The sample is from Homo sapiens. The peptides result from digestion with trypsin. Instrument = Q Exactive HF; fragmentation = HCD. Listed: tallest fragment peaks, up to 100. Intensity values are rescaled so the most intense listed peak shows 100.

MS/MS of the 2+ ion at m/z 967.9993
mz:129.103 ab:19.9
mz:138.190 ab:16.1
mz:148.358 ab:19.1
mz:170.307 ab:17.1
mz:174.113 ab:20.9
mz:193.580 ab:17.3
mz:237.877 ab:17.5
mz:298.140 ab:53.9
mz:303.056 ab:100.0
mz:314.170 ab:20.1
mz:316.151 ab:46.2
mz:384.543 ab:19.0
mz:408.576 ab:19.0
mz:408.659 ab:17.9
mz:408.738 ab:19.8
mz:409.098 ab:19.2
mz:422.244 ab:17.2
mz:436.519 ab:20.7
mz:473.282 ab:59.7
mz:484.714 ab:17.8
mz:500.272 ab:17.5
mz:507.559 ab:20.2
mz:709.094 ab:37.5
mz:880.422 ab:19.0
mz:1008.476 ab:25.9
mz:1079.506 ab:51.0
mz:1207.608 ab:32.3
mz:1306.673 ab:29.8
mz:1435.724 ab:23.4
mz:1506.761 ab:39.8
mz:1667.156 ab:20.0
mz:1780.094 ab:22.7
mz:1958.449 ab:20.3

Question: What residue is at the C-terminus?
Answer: The residue is arginine (R).

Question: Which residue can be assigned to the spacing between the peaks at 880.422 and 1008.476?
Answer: With a residue mass of 128.059, glutamine (Q) matches the gap of 128.054.

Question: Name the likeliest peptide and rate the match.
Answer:
  DSIIAEVKAQYEDIANR, 99%

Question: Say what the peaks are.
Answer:
473.282 y4
298.140 b3-H2O
1079.506 y9
316.151 b3
1506.761 y13
1207.608 y10
1306.673 y11
1008.476 y8
1435.724 y12
314.170 internal-IAE
880.422 y7
500.272 b5